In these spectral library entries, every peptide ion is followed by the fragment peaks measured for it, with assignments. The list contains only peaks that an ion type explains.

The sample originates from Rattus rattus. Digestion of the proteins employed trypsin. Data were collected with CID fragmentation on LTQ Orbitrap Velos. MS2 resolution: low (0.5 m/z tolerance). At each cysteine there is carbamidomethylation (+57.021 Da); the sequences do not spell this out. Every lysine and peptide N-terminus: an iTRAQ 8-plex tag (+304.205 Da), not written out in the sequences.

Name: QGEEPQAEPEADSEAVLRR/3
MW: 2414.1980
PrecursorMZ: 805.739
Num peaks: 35
307.92 13 y5²⁺
415.97 62 y7²⁺
426.32 10 y3-H2O
433.37 32 b1
434.34 6 b1 isotope
490.32 8 b2
508.98 22 y9²⁺
573.38 6 y10²⁺
591.39 7 a3
597.53 9 y5-NH3
619.39 25 b3
620.42 9 b3 isotope
622.10 100 y11²⁺
720.49 11 a4
748.48 86 b4
749.47 23 b4 isotope
830.58 38 y7
831.55 15 y7 isotope
834.78 99 y15²⁺
890.05 12 y16-H2O²⁺
899.28 18 y16²⁺
973.59 10 b6
974.66 6 b6 isotope
992.31 73 y18²⁺
1016.60 8 y9
1044.62 10 b7
1121.29 16 b18²⁺
1173.59 43 b8
1174.57 22 b8 isotope
1225.66 22 y11-NH3
1226.64 11 y11-NH3 isotope
1242.67 17 y11
1243.70 10 y11 isotope
1585.71 18 b12
1586.73 16 b12 isotope
Confidence in the match: 0.99

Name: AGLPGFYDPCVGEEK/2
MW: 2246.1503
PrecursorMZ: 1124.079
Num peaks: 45
376.29 24 b1
433.31 43 b2
434.41 5 b2 isotope
451.34 14 y1
452.32 2 y1 isotope
518.34 30 a3
546.32 78 b3
547.40 14 b3 isotope
580.27 21 y2
581.34 5 y2 isotope
691.45 2 y3-H2O
700.46 4 b5
709.53 2 y3
766.48 18 y4
767.58 4 y4 isotope
819.52 15 a6
847.58 13 b6
848.58 7 b6 isotope
851.57 3 y12²⁺
865.66 9 y5
866.59 2 y5 isotope
982.61 2 a7
1010.66 16 b7
1011.67 11 b7 isotope
1025.41 16 y6
1237.57 17 y8
1238.59 5 y8 isotope
1400.73 12 y9
1401.75 7 y9 isotope
1481.75 12 b11
1482.69 10 b11 isotope
1538.79 2 b12
1547.84 4 y10
1604.71 3 y11
1605.73 3 y11 isotope
1667.76 9 b13
1668.75 8 b13 isotope
1683.77 4 y12-H2O
1701.77 92 y12
1702.78 100 y12 isotope
1796.87 11 b14
1814.91 6 y13
1816.03 6 y13 isotope
1871.92 11 y14
1872.94 12 y14 isotope
Confidence in the match: 0.99